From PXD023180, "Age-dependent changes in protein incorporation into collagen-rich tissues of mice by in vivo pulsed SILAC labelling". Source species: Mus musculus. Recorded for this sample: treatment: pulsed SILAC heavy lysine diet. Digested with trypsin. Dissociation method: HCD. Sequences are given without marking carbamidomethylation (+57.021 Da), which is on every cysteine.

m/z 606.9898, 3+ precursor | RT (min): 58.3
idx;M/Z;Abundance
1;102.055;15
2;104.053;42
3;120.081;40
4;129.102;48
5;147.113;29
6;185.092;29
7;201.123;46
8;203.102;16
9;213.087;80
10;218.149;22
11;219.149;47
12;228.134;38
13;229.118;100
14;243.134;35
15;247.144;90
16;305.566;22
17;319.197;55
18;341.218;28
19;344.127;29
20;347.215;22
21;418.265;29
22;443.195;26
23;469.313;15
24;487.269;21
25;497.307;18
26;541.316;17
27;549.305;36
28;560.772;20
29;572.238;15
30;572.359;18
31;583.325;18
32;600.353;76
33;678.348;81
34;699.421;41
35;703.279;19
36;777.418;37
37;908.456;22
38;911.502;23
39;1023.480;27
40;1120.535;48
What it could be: {"MKINIVPDMVEMVTAK": 0.99}
Modified residues: none | Molecular formula: C79H139N19O23S3 | Source protein: Nebulin (Neb, A0A571BF58) | Protein's organism: Mus musculus | Order not shown by the fragments: M1-N4
Marked peaks: 102.055 [imm(E)], 104.053 [imm(M)], 129.102 [y1-H2O], 147.113 [y1], 185.092 [int(PD-CO)], 201.123 [y2-NH3], 213.087 [int(PD)], 218.149 [y2], 228.134 [int(IN)], 229.118 [int(VE)], 319.197 [y3], 341.218 [int(INI)], 344.127 [int(PDM)], 418.265 [y4], 443.195 [int(VPDM)], 469.313 [int(KINI)], 487.269 [b4], 549.305 [y5], 560.772 [y10^2], 572.238 [int(PDMVE)], 572.359 [a5], 583.325 [b5-NH3], 600.353 [b5], 678.348 [y6], 699.421 [b6], 703.279 [int(PDMVEM)], 777.418 [y7], 908.456 [y8], 911.502 [b8], 1023.480 [y9], 1120.535 [y10]